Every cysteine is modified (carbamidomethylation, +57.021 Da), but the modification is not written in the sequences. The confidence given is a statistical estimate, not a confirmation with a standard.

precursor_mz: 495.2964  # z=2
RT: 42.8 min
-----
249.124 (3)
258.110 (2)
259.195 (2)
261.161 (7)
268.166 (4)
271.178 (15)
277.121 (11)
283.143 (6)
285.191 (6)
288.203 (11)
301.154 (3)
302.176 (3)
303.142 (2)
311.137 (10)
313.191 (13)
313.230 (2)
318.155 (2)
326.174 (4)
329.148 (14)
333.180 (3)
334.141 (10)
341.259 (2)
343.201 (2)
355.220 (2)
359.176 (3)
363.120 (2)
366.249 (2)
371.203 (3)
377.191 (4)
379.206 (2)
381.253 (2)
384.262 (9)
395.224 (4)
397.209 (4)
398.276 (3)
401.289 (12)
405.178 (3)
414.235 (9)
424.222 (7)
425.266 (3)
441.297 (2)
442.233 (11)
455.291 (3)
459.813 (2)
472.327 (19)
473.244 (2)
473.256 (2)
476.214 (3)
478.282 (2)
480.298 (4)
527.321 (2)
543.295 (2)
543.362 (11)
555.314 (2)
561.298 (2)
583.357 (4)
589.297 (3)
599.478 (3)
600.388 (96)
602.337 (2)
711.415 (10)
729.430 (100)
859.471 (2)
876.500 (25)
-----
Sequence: IFEGAALLR
Confidence in the match: 0.99
Alternative assignments: n/a
PTMs: none; Theoretical neutral mass: 988.5706 Da; Explained intensity: 73%; Cleavages seen: 7 of 8; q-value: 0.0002; Protein's organism: Hordeum vulgare
Identified fragments: int FE-28 at 249.124, int EGA at 258.110, b2 at 261.161, y2-17 at 271.178, int FE at 277.121, y2 at 288.203, int GAAL at 313.191, int EGAA at 329.148, int FEG at 334.141, y3-17 at 384.262, y3 at 401.289, int FEGA at 405.178, y4 at 472.327, y5 at 543.362, y6-17 at 583.357, b6 at 589.297, y6 at 600.388, y7-18 at 711.415, y7 at 729.430, y8-17 at 859.471, y8 at 876.500

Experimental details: In terms of species, the sample is from Hordeum vulgare. Conditions of this sample: strain: Morex. Digestion was done with trypsin. Spectra were acquired on maXis.